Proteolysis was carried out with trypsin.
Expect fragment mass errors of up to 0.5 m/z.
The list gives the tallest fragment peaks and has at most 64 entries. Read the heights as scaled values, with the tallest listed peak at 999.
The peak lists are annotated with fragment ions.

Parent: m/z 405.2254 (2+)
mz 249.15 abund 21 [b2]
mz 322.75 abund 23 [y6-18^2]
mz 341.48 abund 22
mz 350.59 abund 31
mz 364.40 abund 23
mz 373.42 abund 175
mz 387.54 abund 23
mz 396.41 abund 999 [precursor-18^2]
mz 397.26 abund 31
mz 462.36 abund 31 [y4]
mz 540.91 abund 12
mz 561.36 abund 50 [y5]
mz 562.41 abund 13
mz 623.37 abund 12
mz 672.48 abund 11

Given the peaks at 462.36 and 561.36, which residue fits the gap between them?
The two peaks differ by 99.00; this matches valine (V), residue mass 99.07.

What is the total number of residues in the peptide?
Length: 7 residues.

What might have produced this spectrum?
1. M(+15.99)TVTLTK [99%]

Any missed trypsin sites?
The peptide contains none.

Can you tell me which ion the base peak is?
Peak m/z 396.41 -> precursor-18^2: the whole peptide after loss of water.

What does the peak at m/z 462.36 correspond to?
The peak at m/z 462.36 comes from y4, that is, the last 4 residues (TLTK), charge 1+.

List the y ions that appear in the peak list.
y4 and y5.